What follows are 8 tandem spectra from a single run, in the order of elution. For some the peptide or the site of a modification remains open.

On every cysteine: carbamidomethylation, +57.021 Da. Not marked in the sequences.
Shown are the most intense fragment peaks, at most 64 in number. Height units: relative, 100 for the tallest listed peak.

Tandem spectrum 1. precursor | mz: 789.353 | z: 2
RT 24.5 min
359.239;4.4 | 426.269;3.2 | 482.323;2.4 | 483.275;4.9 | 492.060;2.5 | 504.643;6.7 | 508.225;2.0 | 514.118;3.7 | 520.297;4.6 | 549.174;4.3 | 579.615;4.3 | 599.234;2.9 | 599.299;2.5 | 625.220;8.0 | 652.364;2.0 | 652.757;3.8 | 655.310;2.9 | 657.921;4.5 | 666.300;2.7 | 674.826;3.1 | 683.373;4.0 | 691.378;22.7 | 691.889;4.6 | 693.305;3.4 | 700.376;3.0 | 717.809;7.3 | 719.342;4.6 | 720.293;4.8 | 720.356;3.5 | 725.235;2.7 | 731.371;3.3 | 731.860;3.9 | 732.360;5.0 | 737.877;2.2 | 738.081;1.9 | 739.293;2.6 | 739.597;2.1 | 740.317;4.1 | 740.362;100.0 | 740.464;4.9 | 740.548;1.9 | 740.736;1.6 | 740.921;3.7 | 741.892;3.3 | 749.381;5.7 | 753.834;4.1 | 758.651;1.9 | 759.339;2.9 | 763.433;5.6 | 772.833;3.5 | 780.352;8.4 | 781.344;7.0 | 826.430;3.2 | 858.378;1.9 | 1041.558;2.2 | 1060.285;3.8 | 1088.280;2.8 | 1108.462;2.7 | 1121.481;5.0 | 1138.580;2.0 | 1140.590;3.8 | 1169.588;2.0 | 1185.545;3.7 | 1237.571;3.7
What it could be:
* ARLS(+79.97)ASTASELS(+79.97)PK (0.65)
* ARLSAS(+79.97)TASELS(+79.97)PK (0.15)
* anything else (0.20)
Peak labels (first sequence):
426.269 → y(4)-98
508.225 → b(4)
666.300 → b(6)
740.317 → y(6)
740.362 → precursor-98(2+)
753.834 → y(13)(2+)
780.352 → precursor-18(2+)

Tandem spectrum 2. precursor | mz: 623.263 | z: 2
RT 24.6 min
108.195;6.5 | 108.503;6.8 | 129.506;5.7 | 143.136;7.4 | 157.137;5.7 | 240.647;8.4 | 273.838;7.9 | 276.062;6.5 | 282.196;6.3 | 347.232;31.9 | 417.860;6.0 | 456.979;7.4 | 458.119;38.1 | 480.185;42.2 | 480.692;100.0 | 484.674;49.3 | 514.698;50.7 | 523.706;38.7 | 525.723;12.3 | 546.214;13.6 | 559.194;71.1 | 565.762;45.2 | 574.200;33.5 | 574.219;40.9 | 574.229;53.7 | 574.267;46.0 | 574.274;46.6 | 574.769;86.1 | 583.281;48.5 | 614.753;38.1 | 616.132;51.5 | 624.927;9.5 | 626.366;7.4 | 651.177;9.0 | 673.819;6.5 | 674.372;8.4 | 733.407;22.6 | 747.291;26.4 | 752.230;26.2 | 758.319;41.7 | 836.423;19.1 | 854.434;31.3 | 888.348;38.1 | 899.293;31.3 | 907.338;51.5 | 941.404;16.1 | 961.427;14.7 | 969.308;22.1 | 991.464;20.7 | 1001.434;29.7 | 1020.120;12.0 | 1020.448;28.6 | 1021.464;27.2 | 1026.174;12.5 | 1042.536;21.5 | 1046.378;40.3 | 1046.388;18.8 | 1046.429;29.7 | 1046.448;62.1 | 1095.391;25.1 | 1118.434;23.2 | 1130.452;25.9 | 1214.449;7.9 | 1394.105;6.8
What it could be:
* HS(+79.97)SSGDTFSLK (0.90)
* HSS(+79.97)SGDTFSLK (0.05)
Formula: C49H77N14O22P; Matched intensity: 18%; Bond coverage: 4 of 10; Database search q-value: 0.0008; Protein match: Nephrocystin-3 (NPHP3, Q7Z494)
Peak labels (first sequence):
347.232 → y(3)
546.214 → y(10)-17(2+)
574.274 → precursor-98(2+)
614.753 → precursor-17(2+)
651.177 → b(6)
752.230 → b(7)
836.423 → y(8)-18
854.434 → y(8)
888.348 → b(9)-98
899.293 → b(8)
1001.434 → b(10)-98

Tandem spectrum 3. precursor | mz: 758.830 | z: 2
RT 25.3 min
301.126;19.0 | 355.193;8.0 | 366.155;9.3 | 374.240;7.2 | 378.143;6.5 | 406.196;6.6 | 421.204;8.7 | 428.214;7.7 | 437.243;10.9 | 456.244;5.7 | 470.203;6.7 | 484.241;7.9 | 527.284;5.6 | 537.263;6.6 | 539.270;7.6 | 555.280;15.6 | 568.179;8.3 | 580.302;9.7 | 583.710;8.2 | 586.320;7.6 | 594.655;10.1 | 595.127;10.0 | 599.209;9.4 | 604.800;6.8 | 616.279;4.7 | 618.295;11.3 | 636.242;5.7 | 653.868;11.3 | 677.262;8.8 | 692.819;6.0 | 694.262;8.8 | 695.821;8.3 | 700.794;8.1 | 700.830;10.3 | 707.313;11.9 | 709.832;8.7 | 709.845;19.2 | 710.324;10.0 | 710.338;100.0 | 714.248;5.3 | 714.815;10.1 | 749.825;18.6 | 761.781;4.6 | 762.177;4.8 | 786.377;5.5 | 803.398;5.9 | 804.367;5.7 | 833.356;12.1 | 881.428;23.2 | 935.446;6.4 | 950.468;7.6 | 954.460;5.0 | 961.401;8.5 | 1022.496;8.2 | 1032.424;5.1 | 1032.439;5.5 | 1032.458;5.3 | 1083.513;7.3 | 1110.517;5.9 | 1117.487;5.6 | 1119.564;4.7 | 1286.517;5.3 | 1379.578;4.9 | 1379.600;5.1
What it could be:
* HYTFASGS(+79.97)PDNIK (0.85)
* anything else (0.15)
Formula: C64H94N17O24P; Matched intensity: 16%; Bond coverage: 5 of 12; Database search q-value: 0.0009; Protein match: Pleiotropic regulator 1 (PLRG1, O43660)
Peak labels:
301.126 → b(2)
374.240 → y(3)
586.320 → y(5)
677.262 → b(12)-17(2+)
707.313 → b(6)
709.832 → precursor-98(2+)
749.825 → precursor-18(2+)
833.356 → b(8)-98
1379.578 → y(12)

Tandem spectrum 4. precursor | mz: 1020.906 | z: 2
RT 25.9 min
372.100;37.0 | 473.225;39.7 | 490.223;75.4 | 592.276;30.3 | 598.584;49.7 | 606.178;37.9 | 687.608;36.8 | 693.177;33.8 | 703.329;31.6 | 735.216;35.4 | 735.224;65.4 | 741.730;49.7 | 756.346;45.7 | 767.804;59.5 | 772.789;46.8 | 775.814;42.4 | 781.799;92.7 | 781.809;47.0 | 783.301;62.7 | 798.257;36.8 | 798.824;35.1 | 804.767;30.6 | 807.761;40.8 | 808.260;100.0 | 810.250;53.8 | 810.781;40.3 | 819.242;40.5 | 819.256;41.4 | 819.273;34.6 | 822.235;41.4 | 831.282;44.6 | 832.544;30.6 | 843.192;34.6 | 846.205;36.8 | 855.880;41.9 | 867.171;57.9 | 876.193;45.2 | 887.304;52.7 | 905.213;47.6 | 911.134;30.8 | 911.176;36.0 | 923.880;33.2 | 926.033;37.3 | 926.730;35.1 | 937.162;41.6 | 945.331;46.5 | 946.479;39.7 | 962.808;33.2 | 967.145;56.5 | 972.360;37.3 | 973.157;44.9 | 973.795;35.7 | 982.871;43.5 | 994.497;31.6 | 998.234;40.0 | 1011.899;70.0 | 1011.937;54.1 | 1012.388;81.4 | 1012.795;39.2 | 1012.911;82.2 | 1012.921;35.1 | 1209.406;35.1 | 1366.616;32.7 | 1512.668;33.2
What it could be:
* SEDCNETMEIENVDNNK (0.90)
Formula: C78H125N23O37S2; Matched intensity: 14%; Bond coverage: 4 of 16; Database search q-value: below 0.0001; Protein match: Very large A-kinase anchor protein (CRYBG3, Q68DQ2)
Peak labels:
490.223 → y(4)
606.178 → b(5)
703.329 → y(6)
735.224 → b(6)
819.242 → b(7)-17
1011.899 → precursor-18(2+)
1012.388 → precursor-17(2+)

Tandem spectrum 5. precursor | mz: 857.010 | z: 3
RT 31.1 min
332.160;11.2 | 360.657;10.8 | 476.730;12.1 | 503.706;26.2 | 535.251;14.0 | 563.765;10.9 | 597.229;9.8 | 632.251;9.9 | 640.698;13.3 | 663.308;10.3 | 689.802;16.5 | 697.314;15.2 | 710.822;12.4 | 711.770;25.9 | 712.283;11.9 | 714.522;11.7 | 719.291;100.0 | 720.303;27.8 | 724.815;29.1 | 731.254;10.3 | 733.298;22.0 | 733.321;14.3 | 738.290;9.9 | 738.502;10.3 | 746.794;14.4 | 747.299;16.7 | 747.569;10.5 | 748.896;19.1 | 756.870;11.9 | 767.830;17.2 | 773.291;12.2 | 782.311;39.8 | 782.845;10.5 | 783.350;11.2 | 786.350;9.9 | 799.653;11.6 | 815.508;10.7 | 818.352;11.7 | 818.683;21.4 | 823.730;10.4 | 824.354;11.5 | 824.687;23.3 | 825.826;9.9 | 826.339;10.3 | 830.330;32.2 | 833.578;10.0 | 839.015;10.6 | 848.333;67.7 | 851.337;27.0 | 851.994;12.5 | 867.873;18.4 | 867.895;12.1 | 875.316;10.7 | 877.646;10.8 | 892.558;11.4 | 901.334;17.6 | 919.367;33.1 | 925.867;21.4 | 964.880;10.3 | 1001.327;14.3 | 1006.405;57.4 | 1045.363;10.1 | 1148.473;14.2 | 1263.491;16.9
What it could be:
* TATCHSSSS(+79.97)PPIDAASAEPY(+79.97)GFR (0.35)
* TATCHSSS(+79.97)SPPIDAASAEPY(+79.97)GFR (0.15)
* T(+79.97)ATCHSSSSPPIDAASAEPY(+79.97)GFR (0.10)
* TATCHS(+79.97)SSSPPIDAASAEPY(+79.97)GFR (0.10)
* anything else (0.30)
Peak labels (first sequence):
503.706 → y(8)(2+)
632.251 → y(11)(2+)
719.291 → y(5)
733.321 → b(15)-98(2+)
746.794 → b(14)(2+)
747.299 → b(14)(2+) 13C
782.311 → b(15)(2+)
824.354 → precursor-98(3+)
824.687 → precursor-98(3+) 13C
825.826 → b(16)(2+)
830.330 → y(6)-18
848.333 → y(6)
851.337 → precursor-17(3+)
901.334 → b(9)-98
919.367 → y(7)
925.867 → b(18)(2+)
1006.405 → y(8)
1148.473 → y(10)
1263.491 → y(11)

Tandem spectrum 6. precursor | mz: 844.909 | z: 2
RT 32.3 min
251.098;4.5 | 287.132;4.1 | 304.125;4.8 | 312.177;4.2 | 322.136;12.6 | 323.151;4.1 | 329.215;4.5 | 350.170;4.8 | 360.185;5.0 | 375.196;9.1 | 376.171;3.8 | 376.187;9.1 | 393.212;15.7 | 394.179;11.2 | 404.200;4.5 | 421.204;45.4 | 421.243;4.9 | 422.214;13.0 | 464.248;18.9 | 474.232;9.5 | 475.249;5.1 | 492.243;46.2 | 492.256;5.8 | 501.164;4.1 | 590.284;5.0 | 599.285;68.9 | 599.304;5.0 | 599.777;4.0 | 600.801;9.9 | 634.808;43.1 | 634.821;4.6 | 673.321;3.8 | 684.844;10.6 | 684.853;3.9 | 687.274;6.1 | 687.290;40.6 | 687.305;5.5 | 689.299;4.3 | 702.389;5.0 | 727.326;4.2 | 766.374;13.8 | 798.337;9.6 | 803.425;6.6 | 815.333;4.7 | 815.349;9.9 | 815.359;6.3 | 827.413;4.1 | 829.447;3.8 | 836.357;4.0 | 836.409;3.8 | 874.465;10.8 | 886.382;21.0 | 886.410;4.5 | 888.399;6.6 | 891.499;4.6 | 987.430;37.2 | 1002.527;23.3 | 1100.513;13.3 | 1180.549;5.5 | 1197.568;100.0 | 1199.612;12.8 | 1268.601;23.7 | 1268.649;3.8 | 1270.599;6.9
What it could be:
* ASYVAPLTAQPATY(+79.97)R (0.99)
Formula: C73H114N19O25P; Matched intensity: 70%; Bond coverage: 8 of 14; Protein match: RNA-binding protein 14 (RBM14, Q96PK6)
Peak labels:
304.125 → b(3)-18
322.136 → b(3)
350.170 → internal SYV
393.212 → a(4)
421.204 → b(4)
464.248 → a(5)
474.232 → b(5)-18
492.243 → b(5)
590.284 → y(10)-18(2+)
599.285 → y(10)(2+)
634.808 → y(11)(2+)
687.290 → y(5)
702.389 → b(7)
803.425 → b(8)
815.349 → y(6)
836.409 → precursor-17(2+)
874.465 → b(9)
886.382 → y(7)
987.430 → y(8)
1002.527 → b(10)
1100.513 → y(9)
1180.549 → y(10)-17
1197.568 → y(10)
1268.601 → y(11)

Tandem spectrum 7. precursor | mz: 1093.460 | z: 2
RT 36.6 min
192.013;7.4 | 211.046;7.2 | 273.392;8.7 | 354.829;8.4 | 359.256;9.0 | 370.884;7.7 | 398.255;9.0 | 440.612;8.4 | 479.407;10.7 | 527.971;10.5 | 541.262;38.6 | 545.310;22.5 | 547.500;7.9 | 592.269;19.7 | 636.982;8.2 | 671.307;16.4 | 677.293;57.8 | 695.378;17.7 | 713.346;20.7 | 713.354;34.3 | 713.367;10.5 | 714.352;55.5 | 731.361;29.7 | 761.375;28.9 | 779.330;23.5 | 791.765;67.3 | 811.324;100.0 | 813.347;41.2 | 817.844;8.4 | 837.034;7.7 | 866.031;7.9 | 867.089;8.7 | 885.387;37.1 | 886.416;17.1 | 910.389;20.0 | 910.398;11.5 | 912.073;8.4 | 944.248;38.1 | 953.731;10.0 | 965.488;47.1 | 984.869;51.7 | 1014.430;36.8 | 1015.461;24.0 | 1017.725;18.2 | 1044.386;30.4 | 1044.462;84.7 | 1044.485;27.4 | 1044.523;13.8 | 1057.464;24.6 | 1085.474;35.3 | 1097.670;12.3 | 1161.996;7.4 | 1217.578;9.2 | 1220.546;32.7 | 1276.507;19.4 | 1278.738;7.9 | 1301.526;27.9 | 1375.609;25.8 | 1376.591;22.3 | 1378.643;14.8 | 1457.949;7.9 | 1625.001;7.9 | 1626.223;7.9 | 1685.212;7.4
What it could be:
* ASPITNDGEDEFVPS(+79.97)DGLDK (0.90)
Formula: C89H137N22O40P; Matched intensity: 26%; Bond coverage: 5 of 19; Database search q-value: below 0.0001; Protein match: DNA topoisomerase 2-beta (TOP2B, Q02880)
Peak labels:
541.262 → internal PITND
713.346 → y(7)-98
811.324 → y(7)
885.387 → b(9)
910.389 → y(8)
1014.430 → y(18)(2+)
1044.485 → precursor-98(2+)
1057.464 → y(9)
1276.507 → b(12)
1301.526 → y(11)
1375.609 → b(13)

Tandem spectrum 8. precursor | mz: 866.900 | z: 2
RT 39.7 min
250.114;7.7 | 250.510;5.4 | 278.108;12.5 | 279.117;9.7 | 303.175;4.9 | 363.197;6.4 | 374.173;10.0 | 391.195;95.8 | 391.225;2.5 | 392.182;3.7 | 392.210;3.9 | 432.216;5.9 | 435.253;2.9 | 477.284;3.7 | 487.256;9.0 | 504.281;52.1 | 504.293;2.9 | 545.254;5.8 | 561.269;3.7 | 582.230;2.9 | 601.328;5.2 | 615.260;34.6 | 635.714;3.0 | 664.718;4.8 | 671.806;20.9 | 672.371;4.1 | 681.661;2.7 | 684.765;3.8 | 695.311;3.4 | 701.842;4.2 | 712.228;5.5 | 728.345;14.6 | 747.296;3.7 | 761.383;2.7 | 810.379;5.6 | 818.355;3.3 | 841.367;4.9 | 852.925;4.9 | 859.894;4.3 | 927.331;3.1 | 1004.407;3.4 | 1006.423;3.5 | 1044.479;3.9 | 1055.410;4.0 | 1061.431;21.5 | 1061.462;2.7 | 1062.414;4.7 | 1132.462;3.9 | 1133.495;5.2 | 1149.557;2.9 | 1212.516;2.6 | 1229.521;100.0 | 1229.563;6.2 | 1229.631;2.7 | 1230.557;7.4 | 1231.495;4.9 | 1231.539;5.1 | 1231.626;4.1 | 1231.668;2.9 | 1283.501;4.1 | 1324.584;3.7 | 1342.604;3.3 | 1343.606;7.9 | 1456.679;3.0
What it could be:
* NYLLPAGY(+79.97)SLEEQR (0.99)
Formula: C74H114N19O27P; Matched intensity: 71%; Bond coverage: 10 of 13; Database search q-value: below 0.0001; Protein match: TP53-binding protein 1 (TP53BP1, Q12888)
Peak labels:
250.114 → a(2)
278.108 → b(2)
303.175 → y(2)
363.197 → a(3)
374.173 → b(3)-17
391.195 → b(3)
432.216 → y(3)
487.256 → b(4)-17
504.281 → b(4)
561.269 → y(4)
601.328 → b(5)
615.260 → y(10)(2+)
671.806 → y(11)(2+)
672.371 → b(6)
728.345 → y(12)(2+)
761.383 → y(6)
1004.407 → y(7)
1061.431 → y(8)
1132.462 → y(9)
1212.516 → y(10)-17
1229.521 → y(10)
1324.584 → y(11)-18
1342.604 → y(11)

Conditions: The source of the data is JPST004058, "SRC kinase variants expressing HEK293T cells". Origin (species): Homo sapiens. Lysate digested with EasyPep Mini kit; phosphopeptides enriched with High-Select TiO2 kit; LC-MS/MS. Sample details: strain: HEK293T; material: cell lysate; extract: TiO2 phosphopeptide enrichment. The proteins had been digested by trypsin.